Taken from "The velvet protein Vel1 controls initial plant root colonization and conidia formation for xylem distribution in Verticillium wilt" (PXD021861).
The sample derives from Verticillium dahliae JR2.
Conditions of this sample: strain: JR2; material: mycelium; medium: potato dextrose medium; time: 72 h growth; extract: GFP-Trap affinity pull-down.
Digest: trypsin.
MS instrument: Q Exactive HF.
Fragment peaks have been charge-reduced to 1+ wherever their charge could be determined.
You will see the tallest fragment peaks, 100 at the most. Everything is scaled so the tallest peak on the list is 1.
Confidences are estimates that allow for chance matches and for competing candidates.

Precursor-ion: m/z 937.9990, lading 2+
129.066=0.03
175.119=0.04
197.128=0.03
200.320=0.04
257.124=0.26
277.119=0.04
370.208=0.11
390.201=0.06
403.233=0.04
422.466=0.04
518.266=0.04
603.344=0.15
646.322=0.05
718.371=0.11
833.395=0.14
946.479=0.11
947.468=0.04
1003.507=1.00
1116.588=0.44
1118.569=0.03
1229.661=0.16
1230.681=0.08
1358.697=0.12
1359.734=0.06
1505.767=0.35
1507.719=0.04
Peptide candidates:
* GAQIFEILGLDDSIVER (very high, 99%)
Chemical formula: C83H135N21O28 | Measured neutral mass: 1873.983 Da
Matched peaks: 129.07: b2 | 175.12: y1 | 257.12: b3 | 277.12: int. FE | 370.21: b4 | 390.20: int. IFE | 403.23: y3 | 603.34: y5 | 646.32: b6 | 718.37: y6 | 833.40: y7 | 946.48: y8 | 1003.51: y9 | 1116.59: y10 | 1229.66: y11 | 1358.70: y12 | 1505.77: y13